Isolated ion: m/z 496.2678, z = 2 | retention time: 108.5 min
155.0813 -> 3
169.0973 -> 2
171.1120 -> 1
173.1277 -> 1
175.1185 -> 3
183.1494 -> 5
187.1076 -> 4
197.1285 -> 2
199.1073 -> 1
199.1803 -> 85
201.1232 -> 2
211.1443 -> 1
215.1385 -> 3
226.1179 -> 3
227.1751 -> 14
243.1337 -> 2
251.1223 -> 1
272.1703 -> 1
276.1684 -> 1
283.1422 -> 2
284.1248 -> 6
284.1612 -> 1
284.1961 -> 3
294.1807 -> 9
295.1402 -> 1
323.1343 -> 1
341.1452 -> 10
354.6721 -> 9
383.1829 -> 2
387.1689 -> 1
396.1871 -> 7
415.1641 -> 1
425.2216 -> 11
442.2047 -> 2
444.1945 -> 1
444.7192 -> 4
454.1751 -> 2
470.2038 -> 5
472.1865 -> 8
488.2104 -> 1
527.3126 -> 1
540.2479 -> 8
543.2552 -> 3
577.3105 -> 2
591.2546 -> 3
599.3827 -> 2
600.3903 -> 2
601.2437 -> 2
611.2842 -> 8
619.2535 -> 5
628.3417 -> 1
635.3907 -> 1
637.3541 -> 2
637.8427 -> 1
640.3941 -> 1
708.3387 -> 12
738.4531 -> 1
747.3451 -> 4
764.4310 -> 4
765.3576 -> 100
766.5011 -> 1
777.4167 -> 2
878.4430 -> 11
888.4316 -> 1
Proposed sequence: LIGPADMFK
ID confidence: near certain, 99%
Modified residues: none; Formula: C46H74N10O12S; Precursor error: +0.2 ppm; Cleavages seen: 7 of 8; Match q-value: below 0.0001; Protein: Fructose-1,6-bisphosphate aldolase/phosphatase (fbp, O67659); Location: 303-311; Organism: Aquifex aeolicus; Observed mass: 990.521 Da
Explained peaks:
- y2, 294.1807
- y3, 425.2216
- y4, 540.2479
- y5, 611.2842
- y6, 708.3387
- y6²⁺, 354.6721
- y7, 765.3576
- y7²⁺, 383.1829
- y8, 878.4430
- b2, 227.1751
- b3, 284.1961
- y2-H2O, 276.1684
- y7-H2O, 747.3451
- a2, 199.1803
- GP internal, 155.0813
- PA internal, 169.0973
- IG internal, 171.1120
- GPA internal, 226.1179
- PAD internal, 284.1248
- GPAD internal, 341.1452
- PADM internal, 415.1641

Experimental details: Sample source (organism): Aquifex aeolicus. Sample details: strain: VF5; material: cells; medium: SME mineral medium with thiosulfate under H2/CO2; time: late exponential phase; extract: total protein extract (5% SDS), S-Trap digestion. Enzyme used for proteolysis: trypsin. Instrument: Q Exactive; fragmentation: HCD.